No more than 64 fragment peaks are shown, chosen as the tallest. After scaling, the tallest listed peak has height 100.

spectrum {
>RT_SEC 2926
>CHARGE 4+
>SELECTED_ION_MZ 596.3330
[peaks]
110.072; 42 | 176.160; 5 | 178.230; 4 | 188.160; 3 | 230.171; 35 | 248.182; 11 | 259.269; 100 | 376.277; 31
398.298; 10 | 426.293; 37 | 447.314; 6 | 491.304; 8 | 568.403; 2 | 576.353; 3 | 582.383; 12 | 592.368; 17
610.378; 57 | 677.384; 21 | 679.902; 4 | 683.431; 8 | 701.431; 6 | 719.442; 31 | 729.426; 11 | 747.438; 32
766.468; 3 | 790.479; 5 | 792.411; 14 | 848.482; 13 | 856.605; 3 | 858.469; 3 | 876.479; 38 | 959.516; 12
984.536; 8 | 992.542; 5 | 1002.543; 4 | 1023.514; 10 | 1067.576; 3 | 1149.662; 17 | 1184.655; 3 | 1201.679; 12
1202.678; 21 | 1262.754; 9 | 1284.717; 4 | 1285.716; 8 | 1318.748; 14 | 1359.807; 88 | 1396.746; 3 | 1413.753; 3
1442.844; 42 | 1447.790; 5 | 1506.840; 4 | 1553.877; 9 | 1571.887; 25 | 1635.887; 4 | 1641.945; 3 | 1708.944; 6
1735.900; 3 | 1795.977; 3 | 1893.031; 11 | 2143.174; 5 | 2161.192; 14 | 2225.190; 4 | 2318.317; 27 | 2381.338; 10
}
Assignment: (tmt)-PVPSHEM(ox)PLK(tmt)DWDK(tmt)
Est. probability: 0.99
PTMs: a TMT 6/10/11-plex tag on the N-terminus, oxidation on M7, a TMT 6/10/11-plex tag on K10 and a TMT 6/10/11-plex tag on K14 | Molecular formula: C100[13C]12H175N22[15N]3O29S | Calculated mass: 2381.3022 Da | Mass error: +0.3 ppm | Intensity explained: 68% | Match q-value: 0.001 | Protein: Glucose 1-dehydrogenase (gdh, P12310) | Observed mass: 2381.303 Da | Peptide ends: one end was not made by the enzyme
Peak assignments:
1359.807 → y7
610.378 → b4
110.072 → H immonium
1442.844 → y8-CH4SO
876.479 → b6
426.293 → b2
230.171 → intact tag
747.438 → b5
376.277 → y1
719.442 → a5
1571.887 → y9-CH4SO
677.384 → y3
1149.662 → y5
592.368 → b4-H2O
792.411 → y4
848.482 → a6
582.383 → a4
959.516 → b7-CH4SO
729.426 → b5-H2O
1893.031 → y12-CH4SO
398.298 → a2
1023.514 → b7
1262.754 → y6
984.536 → internal PLK(tmt)DWD
491.304 → y2
683.431 → internal PLK(tmt)D
1708.944 → y10-CH4SO
1635.887 → y9
1506.840 → y8
1795.977 → y11-CH4SO
1641.945 → b11-CH4SO
858.469 → b6-H2O
568.403 → internal PLK(tmt)

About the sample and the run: The sample derives from Bacillus subtilis PY79. Recorded for this sample: strain: PY79; material: mature spores; extract: high pH reversed-phase peptide fraction; fraction: 4. Proteins were proteolysed with trypsin. Recorded on Orbitrap Fusion.